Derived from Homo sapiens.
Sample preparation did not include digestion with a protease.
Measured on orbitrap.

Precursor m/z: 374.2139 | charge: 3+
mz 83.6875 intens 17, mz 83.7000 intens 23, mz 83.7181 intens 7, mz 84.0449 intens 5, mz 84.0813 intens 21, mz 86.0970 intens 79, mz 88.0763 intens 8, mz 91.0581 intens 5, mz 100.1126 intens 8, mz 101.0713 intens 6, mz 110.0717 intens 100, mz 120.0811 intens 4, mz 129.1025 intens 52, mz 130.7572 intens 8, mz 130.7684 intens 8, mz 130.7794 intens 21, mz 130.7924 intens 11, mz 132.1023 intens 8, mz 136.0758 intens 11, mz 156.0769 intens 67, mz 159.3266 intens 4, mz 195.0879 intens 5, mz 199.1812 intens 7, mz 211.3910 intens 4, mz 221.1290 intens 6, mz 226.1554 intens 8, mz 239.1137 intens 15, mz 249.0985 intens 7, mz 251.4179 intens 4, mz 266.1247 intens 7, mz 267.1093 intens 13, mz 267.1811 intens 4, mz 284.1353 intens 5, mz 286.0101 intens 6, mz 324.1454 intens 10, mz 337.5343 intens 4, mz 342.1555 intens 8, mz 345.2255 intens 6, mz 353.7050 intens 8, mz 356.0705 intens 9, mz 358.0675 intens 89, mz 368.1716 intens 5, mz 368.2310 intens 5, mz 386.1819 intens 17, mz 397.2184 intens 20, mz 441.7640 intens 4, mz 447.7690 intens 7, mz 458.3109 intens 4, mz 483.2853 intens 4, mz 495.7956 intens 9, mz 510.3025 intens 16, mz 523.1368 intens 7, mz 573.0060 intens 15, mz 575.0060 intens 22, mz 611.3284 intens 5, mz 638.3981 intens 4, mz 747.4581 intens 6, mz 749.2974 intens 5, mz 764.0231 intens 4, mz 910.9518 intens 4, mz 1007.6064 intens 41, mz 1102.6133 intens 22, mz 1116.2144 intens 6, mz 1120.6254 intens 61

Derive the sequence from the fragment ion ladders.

The precursor appears at m/z 374.2139 with charge 3+; its neutral mass is 1119.620 Da.

The y ladder begins at 19.018 (water plus a proton) and is read from the C-terminus:
y1 156.0769: +137.0591 = H
y2 284.1353: +128.0584 = Q
y3 397.2184: +113.0831 = L/I
y4 510.3025: +113.0841 = L/I
y5 638.3981: +128.0956 = K
From the final y ion to the full peptide (MH+): 482.23 = an open gap

Stepping through the b ions from the N-terminus, beginning from a proton (1.007):
b2 239.1137: +238.1064 = tentatively H + T, order unknown
b3 386.1819: +147.0682 = F
b5 611.3284: +225.1465 = tentatively K + P, order unknown

Between the cleavages of b 386.1819 and y 638.3981, by the precursor mass: 97.05 = P

Partial sequence: [238.1064]FPKLLQH. Mass does not tell L from I, so L stands for either.

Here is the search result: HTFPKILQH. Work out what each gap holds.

HT weighs 238.107, for the gap of 238.1064.
The whole peptide comes to 1119.619 Da, against 1119.620 measured.

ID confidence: very strong
Fragment matches: 110.0717 -> immonium H, 86.0970 -> immonium L/I, 156.0769 -> y1, 1120.6254 -> parent, 84.0813 -> immonium K-NH3, 397.2184 -> y3, 386.1819 -> b3, 510.3025 -> y4, 239.1137 -> b2, 267.1093 -> y2-NH3, 353.7050 -> b6-H2O^2, 266.1247 -> y2-H2O, 101.0713 -> immonium Q, 611.3284 -> b5, 84.0449 -> immonium Q-NH3, 284.1353 -> y2, 368.2310 -> y6^2, 368.1716 -> b3-H2O, 638.3981 -> y5, 441.7640 -> y7^2, 483.2853 -> b8^2, 120.0811 -> immonium F